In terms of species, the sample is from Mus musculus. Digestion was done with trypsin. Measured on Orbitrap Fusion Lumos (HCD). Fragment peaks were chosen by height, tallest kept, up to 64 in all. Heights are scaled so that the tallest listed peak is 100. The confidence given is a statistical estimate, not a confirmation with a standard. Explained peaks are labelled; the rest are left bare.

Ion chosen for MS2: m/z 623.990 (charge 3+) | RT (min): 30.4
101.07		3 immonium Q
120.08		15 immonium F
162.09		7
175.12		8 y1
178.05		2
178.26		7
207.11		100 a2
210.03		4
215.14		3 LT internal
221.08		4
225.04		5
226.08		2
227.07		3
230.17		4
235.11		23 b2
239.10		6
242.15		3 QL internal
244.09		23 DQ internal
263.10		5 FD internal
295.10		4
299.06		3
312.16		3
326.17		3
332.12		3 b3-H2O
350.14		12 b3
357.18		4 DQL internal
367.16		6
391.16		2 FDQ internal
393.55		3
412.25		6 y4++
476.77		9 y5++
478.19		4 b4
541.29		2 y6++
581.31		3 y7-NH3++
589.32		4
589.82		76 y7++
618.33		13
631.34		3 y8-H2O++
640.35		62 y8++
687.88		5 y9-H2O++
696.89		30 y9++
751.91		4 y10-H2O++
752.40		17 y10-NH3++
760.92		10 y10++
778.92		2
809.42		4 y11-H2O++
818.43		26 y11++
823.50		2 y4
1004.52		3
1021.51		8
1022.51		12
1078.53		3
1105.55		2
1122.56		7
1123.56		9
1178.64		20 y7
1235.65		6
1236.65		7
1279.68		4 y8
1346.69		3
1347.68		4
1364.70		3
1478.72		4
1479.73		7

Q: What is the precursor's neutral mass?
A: By the relation M = (m/z − 1.00728) × 3, M is 1868.948 Da.

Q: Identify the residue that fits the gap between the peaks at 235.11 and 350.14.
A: The spacing comes out at 115.03. That corresponds to aspartate (D), residue mass 115.03.

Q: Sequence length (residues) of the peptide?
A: The peptide has 13 residues.

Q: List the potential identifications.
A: SFDQLTPEESK(+304.21)ER, secure

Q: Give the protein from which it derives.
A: Calumenin (Calu, O35887), residues 60 to 72.

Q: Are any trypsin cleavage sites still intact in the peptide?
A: Yes, 1; the enzyme did not cut after K11.

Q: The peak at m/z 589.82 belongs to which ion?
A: The ion at m/z 589.82 is y7++, corresponding to the last 7 residues (PEESKER), charge 2+.